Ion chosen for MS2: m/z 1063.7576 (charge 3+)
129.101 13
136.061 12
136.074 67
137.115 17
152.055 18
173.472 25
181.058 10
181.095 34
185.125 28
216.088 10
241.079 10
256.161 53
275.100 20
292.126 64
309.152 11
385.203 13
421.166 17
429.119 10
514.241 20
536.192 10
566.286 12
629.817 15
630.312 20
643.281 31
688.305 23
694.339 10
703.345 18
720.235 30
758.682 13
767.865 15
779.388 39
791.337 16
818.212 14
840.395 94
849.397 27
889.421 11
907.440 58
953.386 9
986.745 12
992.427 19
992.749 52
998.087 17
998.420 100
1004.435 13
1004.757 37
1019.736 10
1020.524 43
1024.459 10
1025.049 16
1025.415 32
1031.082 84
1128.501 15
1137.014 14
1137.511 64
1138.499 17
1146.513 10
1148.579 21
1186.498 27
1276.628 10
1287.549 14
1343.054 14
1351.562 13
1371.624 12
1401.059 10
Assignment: YQEDS(+79.97)DPER(+10.01)S(+79.97)DYEEQQLQK(+8.01)EEEAR(+10.01), firm
Chemical formula: C105[13C]18H187N25[15N]10O59P2; Calculated monoisotopic mass: 3188.2491 Da; Precursor mass error: +0.6 ppm; Share of listed intensity explained: 59%; Cleavages seen: 17 of 23; Source protein: RNA demethylase ALKBH5 (ALKBH5, Q6P6C2); Residues: 60-83; Residues whose order the peaks leave open: Y1-Q2, S5-D6, P7-D11
Fragment matches:
185.13,y1
256.16,y2
385.20,y3
514.24,y4
643.28,y5
779.39,y6
907.44,y7
1020.52,y8
1148.58,y9
1276.63,y10
703.35,y11²⁺
767.87,y12²⁺
849.40,y13²⁺
1186.50,y18²⁺
292.13,b2
421.17,b3
536.19,b4
818.21,b6
889.42,y7-H2O
566.29,y9-NH3²⁺
629.82,y10-H2O²⁺
630.31,y10-NH3²⁺
694.34,y11-H2O²⁺
840.40,y13-H2O²⁺
1024.46,y16-H3PO4²⁺
1137.51,y18-H3PO4²⁺
275.10,b2-NH3
720.24,b6-H3PO4
1031.08,parent-H3PO4³⁺
136.07,immonium Y

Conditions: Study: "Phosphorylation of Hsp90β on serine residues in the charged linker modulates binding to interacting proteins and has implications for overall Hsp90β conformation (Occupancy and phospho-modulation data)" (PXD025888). The sample was obtained from Homo sapiens. Instrument for these spectra: Orbitrap Fusion.